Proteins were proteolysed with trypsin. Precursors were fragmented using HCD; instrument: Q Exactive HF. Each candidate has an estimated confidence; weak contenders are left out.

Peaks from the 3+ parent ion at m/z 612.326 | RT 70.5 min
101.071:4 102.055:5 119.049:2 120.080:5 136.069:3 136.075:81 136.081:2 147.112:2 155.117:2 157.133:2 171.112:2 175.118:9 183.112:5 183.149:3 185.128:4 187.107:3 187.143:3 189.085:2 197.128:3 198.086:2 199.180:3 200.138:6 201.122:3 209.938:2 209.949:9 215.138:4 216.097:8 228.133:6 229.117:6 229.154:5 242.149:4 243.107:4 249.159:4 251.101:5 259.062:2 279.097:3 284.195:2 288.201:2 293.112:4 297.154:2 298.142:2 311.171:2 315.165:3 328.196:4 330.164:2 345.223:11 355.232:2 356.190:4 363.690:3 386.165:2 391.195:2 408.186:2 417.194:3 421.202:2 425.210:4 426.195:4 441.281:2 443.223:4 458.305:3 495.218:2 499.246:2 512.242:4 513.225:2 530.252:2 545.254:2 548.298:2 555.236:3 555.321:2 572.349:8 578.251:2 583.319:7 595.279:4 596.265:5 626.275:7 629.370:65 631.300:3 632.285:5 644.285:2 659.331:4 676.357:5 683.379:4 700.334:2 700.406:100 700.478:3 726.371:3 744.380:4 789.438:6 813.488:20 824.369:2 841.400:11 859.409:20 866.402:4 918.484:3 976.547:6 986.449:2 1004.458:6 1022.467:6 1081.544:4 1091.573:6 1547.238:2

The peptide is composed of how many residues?
17 amino acid residues.

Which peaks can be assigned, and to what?
700.41 -> y7, 136.08 -> immonium Y, 629.37 -> y6, 859.41 -> b8, 813.49 -> y8, 841.40 -> b8-H2O, 345.22 -> y3, 175.12 -> y1, 216.10 -> internal SQ, 572.35 -> y5, 200.14 -> a2, 1091.57 -> y10, 229.12 -> internal LD, 1004.46 -> b9-H2O, 1022.47 -> b9, 228.13 -> b2, 976.55 -> y9, 251.10 -> internal DY-CO, 426.20 -> b4-NH3, 185.13 -> internal IA, 328.20 -> y3-NH3, 356.19 -> internal IAGN, 101.07 -> a1, 744.38 -> b7, 242.15 -> internal IAG, 425.21 -> b4-H2O, 512.24 -> b5-H2O, 243.11 -> internal AGN, 215.14 -> internal TL, 683.38 -> y7-NH3, 443.22 -> b4, 187.14 -> internal TL-CO, 458.31 -> y4, 201.12 -> internal LD-CO, 631.30 -> b6, 279.10 -> internal DY, 417.19 -> internal STLD, 197.13 -> internal TL-H2O, 187.11 -> internal VS, 726.37 -> b7-H2O, 315.17 -> b3, 530.25 -> b5, 330.16 -> internal TLD, 298.14 -> b3-NH3, 513.23 -> b5-NH3, 288.20 -> y2, 171.11 -> internal LG, 441.28 -> y4-NH3, 157.13 -> internal IA-CO, 189.09 -> internal ST, 198.09 -> internal SQ-H2O, 297.15 -> b3-H2O, 555.32 -> y5-NH3, 284.20 -> internal LGL

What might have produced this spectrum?
QVSQSTLDYIAGNLGLR
Confidence: 0.99
Other possibilities: n/a

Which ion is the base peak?
You are looking at y7 at m/z 700.406, which corresponds to the last 7 residues (AGNLGLR), charge 1+.

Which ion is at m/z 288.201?
You are looking at y2 at m/z 288.201, which corresponds to the last 2 residues (LR), charge 1+.